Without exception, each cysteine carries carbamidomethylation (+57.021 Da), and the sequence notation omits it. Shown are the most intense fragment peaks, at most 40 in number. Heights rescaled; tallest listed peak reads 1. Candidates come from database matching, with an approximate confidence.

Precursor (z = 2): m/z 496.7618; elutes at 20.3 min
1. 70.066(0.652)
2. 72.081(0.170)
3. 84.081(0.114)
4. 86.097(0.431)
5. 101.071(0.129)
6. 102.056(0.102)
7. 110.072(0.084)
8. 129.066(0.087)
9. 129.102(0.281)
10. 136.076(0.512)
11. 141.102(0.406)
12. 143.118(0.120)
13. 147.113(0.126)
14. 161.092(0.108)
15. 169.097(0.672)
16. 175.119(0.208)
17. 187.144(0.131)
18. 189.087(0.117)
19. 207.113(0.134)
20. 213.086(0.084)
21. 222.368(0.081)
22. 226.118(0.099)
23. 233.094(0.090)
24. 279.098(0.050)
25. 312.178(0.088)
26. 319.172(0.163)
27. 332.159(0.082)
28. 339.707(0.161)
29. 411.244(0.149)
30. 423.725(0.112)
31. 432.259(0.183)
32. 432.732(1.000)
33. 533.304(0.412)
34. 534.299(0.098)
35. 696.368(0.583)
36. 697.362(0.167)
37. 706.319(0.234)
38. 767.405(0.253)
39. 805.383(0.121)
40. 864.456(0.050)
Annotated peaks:
  70.066 immonium P
  86.097 immonium L/I
  101.071 a2
  129.066 b2
  136.076 immonium Y
  141.102 internal-AP-CO
  169.097 internal-AP
  175.119 y1
  226.118 b3
  319.172 y3
  332.159 internal-PAY
  423.725 y8-H2O^2+
  432.259 y4
  432.732 y8^2+
  533.304 y5
  696.368 y6
  767.405 y7
  864.456 y8
Match: GAPAYTISGR (very high)
Mods: none
Precursor mass error: +0.4 ppm
Bonds covered: 7 of 9
Measured neutral mass: 991.509 Da
Order not shown by the fragments: G1-A2, S8-G9

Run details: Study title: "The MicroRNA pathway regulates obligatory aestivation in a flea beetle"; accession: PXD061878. Species: Psylliodes chrysocephalus. Whole bodies of four females pooled, urea/thiourea extraction, chloroform/methanol precipitation, trypsin digestion in RapiGest, C18 StageTip cleanup; nano-LC reversed phase on Q Exactive HF, data-dependent top-10 HCD, label-free quantification in MaxQuant. Experimental condition: material: whole body, adult females (pool of 4). Protein digestion was performed with trypsin. Fragmentation | HCD.